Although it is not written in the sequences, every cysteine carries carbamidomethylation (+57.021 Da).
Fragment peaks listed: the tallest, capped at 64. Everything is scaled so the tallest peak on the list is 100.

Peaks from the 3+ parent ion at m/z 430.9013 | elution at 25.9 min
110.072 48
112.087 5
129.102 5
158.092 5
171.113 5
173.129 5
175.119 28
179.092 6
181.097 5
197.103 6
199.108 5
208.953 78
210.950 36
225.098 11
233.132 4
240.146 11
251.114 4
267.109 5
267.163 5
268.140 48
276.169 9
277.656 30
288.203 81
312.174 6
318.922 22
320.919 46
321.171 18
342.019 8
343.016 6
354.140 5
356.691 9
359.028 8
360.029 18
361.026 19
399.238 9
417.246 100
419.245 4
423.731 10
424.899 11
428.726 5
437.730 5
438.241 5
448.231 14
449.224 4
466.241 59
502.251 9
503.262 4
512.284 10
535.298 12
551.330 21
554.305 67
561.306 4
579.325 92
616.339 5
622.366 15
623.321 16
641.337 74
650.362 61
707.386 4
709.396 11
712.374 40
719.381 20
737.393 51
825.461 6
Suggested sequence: (-17.03)-QRPTIASHELR - 0.99
PTMs: cyclisation to pyroglutamate on the N-terminus; Formula: C55H91N19O17; Mass error: -1.5 ppm; Matched intensity: 75%; Observed mass: 1289.682 Da; Order taken from the database: Q1-R2, P3-T4
Annotated peaks: {"Imm-H": 110.072, "Imm-R-NH3": 112.087, "y1-NH3": 158.092, "PT-CO internal": 171.113, "y1": 175.119, "PT-H2O internal": 181.097, "SH-CO internal": 197.103, "PT internal": 199.108, "SH internal": 225.098, "a2": 240.146, "b2-NH3": 251.114, "HE internal": 267.109, "b2": 268.140, "y4++": 277.656, "y2": 288.203, "y5++": 321.171, "SHE internal": 354.140, "y6++": 356.691, "y3-H2O": 399.238, "y3": 417.246, "parent-H2O+++": 424.899, "b8-H2O++": 428.726, "b8++": 437.730, "b4-H2O": 448.231, "b4": 466.241, "b9++": 502.251, "y9++": 512.284, "a5": 551.330, "y4": 554.305, "b5": 579.325, "a6": 622.366, "y5-H2O": 623.321, "y5": 641.337, "b6": 650.362, "a7": 709.396, "y6": 712.374, "b7-H2O": 719.381, "b7": 737.393, "y7": 825.461}

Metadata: Sampled organism(s): Homo sapiens. The data were collected using HCD fragmentation.